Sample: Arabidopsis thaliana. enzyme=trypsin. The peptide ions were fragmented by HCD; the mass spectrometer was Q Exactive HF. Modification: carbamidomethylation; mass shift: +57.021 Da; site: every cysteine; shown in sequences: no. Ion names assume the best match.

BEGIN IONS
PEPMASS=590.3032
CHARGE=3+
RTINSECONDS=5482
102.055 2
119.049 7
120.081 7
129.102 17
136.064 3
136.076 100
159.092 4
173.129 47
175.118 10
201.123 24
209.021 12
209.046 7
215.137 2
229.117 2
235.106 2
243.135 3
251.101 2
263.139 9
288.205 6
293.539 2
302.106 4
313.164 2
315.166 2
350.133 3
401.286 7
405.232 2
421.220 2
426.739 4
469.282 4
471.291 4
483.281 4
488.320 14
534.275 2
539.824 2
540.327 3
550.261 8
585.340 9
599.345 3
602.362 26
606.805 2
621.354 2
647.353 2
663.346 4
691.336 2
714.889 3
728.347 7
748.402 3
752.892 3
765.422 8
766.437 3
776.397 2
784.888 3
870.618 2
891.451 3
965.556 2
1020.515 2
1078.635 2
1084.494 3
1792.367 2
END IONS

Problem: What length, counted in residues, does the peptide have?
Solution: Residue count: 14.

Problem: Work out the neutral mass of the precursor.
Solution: A neutral mass of 1767.888 Da follows from (m/z − 1.00728) × 3.

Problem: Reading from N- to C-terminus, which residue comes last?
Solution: That is arginine (R).

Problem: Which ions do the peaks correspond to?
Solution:
y1 +R: 175.118
y3 +VM[Oxidation]: 421.220
y4 +E: 550.261
y5 +L: 663.346
y8 +EYE: 1084.494
y11²⁺ +GWK: 728.347
y12²⁺ +L: 784.888
b2 +SL: 201.123
y5-CH4SO: 599.345
y7-CH4SO: 891.451
y12-CH4SO²⁺: 752.892
a2: 173.129
int(EL-CO): 215.137
int(EV): 229.117
int(EL): 243.135
E immonium: 102.055
Y immonium: 136.076
W immonium: 159.092

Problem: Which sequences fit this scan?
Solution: SLLGWKEYELEVM[Oxidation]R
ID confidence: near certain, 99%

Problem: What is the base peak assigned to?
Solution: The signal at m/z 136.076 is annotated Y immonium: the immonium ion of tyrosine.

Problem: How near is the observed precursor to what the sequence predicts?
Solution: m/z (calc) = 590.3028; error = +0.7 ppm.

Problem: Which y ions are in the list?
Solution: y1, y3, y4, y5, y8, y11 and y12.